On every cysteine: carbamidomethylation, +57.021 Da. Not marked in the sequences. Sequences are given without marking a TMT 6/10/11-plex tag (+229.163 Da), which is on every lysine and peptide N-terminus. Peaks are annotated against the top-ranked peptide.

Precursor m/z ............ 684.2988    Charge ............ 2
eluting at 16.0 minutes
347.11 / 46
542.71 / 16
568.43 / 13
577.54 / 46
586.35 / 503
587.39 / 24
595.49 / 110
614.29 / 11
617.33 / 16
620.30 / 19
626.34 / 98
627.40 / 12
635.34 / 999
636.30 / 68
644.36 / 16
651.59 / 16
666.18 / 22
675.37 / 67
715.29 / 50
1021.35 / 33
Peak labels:
y3 +TAR 347.11
b6 1021.35
precursor-H3PO4²⁺ 635.34
precursor-H2O²⁺ 675.37
Proposed peptide: RS[Phospho]SS[Phospho]VDTAR
ID confidence: 40%
Alternatives: RSS[Phospho]S[Phospho]VDTAR, probability 30%; RS[Phospho]S[Phospho]SVDTAR, probability 15%
The peaks do not settle the modification site.
Protein: Disks large-associated protein 3 (Dlgap3, Q6PFD5); Residues: 426-434; Protein's organism: Mus musculus

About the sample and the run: Organism of origin: Mus musculus. Conditions of this sample: material: striatum; treatment: L-DOPA; extract: phosphopeptide enrichment (Fe-NTA). Protein cleavage by trypsin. The measurements used Orbitrap Fusion as the mass spectrometer and CID for fragmentation. Fragment tolerance: 0.5 m/z.